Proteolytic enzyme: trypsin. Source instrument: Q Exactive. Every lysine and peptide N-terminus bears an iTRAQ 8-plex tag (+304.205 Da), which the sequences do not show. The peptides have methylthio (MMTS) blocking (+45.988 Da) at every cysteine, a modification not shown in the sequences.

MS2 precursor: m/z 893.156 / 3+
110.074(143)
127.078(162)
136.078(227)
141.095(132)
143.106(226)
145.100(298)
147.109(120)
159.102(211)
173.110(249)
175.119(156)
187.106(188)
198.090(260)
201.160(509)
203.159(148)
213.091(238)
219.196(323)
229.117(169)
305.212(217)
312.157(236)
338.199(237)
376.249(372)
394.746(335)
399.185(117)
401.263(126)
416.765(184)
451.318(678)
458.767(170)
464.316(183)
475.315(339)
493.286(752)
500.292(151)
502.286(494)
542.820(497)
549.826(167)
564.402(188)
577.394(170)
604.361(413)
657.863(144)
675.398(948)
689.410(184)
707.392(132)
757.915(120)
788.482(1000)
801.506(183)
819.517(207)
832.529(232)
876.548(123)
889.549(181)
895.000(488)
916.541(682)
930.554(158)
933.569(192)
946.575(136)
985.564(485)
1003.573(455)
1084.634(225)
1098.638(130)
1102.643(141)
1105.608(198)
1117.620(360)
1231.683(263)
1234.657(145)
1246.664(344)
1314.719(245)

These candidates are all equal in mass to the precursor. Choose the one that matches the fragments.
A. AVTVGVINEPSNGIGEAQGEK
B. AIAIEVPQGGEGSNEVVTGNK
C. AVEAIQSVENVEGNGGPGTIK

AVEAIQSVENVEGNGGPGTIK, labeled C.

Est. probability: 0.99
Explained peaks:
451.318,y1
564.402,y2
819.517,y5
876.548,y6
933.569,y7
376.249,b1
475.315,b2
604.361,b3
675.398,b4
788.482,b5
916.541,b6
1003.573,b7
1102.643,b8
1231.683,b9
801.506,y5-H2O
401.263,y5-H2O++
657.863,y11-H2O++
985.564,b7-H2O
1084.634,b8-H2O
187.106,int SV
229.117,int VE
305.212,tag ion